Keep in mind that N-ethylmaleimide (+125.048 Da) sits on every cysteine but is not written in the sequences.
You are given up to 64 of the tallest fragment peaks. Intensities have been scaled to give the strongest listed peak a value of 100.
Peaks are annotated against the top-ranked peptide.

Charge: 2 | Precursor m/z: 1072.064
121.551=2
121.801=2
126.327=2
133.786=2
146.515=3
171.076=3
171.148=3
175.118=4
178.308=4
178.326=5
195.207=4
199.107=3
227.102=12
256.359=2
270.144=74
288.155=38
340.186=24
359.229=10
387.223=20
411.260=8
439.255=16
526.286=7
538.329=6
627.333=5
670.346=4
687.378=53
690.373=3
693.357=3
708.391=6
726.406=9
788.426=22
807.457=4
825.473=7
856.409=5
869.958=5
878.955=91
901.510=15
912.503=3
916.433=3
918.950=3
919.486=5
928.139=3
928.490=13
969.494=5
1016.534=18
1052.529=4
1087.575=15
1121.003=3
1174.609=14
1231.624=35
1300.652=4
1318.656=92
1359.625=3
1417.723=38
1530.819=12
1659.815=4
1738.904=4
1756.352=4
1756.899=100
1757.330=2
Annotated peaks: y1 +R (175.118), y6 (687.378), y7 +T (788.426), y8 +L (901.510), y9 +D (1016.534), y10 +A (1087.575), y11 +S (1174.609), y12 +G (1231.624), y13 +S (1318.656), y14 +V (1417.723), y15 +L (1530.819), y17 +PE (1756.899), y17^2 (878.955), y18^2 +V (928.490), b3 +STV (288.155), b4 +V (387.223), b7 +PEL (726.406), b8 +V (825.473), b9 +S (912.503), y6-17 (670.346), y13-18 (1300.652), y17-18 (1738.904), y17-18^2 (869.958), y18-18^2 (919.486), b2-18 (171.076), b3-18 (270.144), b7-18 (708.391), b8-18 (807.457), a4 (359.229), int. TP (199.107), int. PE (227.102), int. PEL (340.186), int. VPEL (439.255), int. PELVS (526.286)
Suggested sequence: STVVPELVSGSADLTPSNLTR (prob. 99%)
PTMs: none | Molecular formula: C91H155N25O34 | Bonds covered: 13 of 20 | Measured neutral mass: 2142.113 Da | Termini: one end was not made by the enzyme

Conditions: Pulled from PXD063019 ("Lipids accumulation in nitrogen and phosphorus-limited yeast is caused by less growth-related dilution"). The study's record names Yarrowia lipolytica and Rhodotorula toruloides. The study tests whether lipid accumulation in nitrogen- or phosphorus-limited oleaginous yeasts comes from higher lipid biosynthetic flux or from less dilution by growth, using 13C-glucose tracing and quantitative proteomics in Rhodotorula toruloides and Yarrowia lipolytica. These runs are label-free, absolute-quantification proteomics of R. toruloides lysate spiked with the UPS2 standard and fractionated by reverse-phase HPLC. Recorded for this sample: strain: IFO0880; material: cells; method: label-free data-dependent acquisition, Orbitrap Fusion Lumos. The peptides come from proteins digested with trypsin. The spectra were recorded with HCD fragmentation.